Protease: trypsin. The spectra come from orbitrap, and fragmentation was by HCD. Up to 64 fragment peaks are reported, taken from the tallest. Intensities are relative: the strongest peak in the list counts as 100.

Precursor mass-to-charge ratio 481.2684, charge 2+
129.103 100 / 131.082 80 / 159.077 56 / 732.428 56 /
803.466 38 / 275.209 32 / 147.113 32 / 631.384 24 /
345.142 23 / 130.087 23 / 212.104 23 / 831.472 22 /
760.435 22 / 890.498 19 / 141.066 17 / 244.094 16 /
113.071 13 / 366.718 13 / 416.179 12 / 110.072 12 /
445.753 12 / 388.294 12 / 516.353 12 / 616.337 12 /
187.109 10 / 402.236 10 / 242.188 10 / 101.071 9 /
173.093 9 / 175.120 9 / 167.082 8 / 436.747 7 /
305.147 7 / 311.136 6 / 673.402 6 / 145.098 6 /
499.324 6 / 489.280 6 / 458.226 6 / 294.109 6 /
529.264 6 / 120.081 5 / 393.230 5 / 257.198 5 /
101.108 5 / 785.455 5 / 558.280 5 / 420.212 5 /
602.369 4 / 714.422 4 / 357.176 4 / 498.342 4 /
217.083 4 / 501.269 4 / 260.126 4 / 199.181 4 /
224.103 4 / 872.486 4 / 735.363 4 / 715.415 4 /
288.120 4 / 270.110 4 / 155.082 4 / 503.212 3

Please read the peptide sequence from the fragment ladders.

At charge 2+, a precursor m/z of 481.2684 gives a neutral mass of 960.522 Da.

y series, read from the C-terminus, beginning at water plus a proton (19.018):
y1 147.113: +128.095 = K
y2 275.209: +128.096 = K
y3 388.294: +113.085 = L/I
y4 516.353: +128.059 = Q
y5 631.384: +115.031 = D
y6 732.428: +101.044 = T
y7 803.466: +71.038 = A
y8 890.498: +87.032 = S
Gap between the last y ion and the whole peptide (MH+): 71.03 = A

Matched peptide: ASATDQLKK. Calculated mass: 960.524 Da. Note that the steps do not separate L from I.

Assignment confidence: almost certain
Assigned peaks: y1-H2O 129.103 | a2 131.082 | b2 159.077 | y6 732.428 | y7 803.466 | y2 275.209 | y1 147.113 | y5 631.384 | TDQ internal 345.142 | y1-NH3 130.087 | b3-H2O 212.104 | y8 890.498 | b2-H2O 141.066 | DQ internal 244.094 | y6^2 366.718 | ATDQ internal 416.179 | y8^2 445.753 | y3 388.294 | y4 516.353 | y7^2 402.236 | LK internal 242.188 | immonium Q 101.071 | AT internal 173.093 | y8-H2O^2 436.747 | AT-CO internal 145.098 | y4-NH3 499.324 | TDQL internal 458.226 | y7-H2O^2 393.230 | y2-H2O 257.198 | immonium K 101.108 | y7-H2O 785.455 | y6-H2O 714.422 | DQL internal 357.176 | y4-H2O 498.342 | TD internal 217.083 | SAT internal 260.126 | y8-H2O 872.486 | ATD internal 288.120 | ATD-H2O internal 270.110 | AT-H2O internal 155.082
Apparently also in the isolation window: KASAIVTNR, charge 2, m/z 480.28; its peaks: y1 175.120 | y4 489.280 | y5 602.369 | y6 673.402 | y7 760.435 | y8 831.472